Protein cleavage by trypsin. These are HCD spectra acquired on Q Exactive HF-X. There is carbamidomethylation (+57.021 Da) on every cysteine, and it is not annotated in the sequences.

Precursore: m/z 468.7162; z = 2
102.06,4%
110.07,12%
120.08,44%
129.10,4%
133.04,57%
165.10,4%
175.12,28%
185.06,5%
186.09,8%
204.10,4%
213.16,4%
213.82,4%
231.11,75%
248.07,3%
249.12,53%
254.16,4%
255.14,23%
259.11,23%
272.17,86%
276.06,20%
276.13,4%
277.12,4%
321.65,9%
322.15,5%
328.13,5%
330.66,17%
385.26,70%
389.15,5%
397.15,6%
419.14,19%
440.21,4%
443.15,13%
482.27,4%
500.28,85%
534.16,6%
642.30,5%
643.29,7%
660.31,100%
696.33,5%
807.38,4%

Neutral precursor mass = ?
Neutral mass: 935.418 Da; formula: (m/z − 1.00728) × 2.

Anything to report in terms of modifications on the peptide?
Modifications to report: none.

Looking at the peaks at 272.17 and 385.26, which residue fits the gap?
It works out to 113.09, which fits leucine or isoleucine (L/I) (residue mass 113.08).

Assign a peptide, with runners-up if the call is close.
EFCDLPR
How sure: very strong

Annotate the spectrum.
102.06 a1; 120.08 Imm-F; 133.04 Imm-C(cam); 175.12 y1; 248.07 int. CD-CO; 249.12 a2; 254.16 y2-H2O; 255.14 y2-NH3; 259.11 b2-H2O; 272.17 y2; 276.06 int. CD; 277.12 b2; 321.65 y5-H2O++; 322.15 y5-NH3++; 330.66 y5++; 385.26 y3; 389.15 int. CDL; 419.14 b3-H2O; 482.27 y4-H2O; 500.28 y4; 534.16 b4-H2O; 642.30 y5-H2O; 643.29 y5-NH3; 660.31 y5; 807.38 y6

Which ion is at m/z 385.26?
m/z 385.26 is identified as y3, representing the last 3 residues (LPR), charge 1+.

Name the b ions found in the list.
b2.

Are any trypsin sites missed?
None present.

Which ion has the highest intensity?
The peak at m/z 660.31 is y5: the last 5 residues (CDLPR), charge 1+.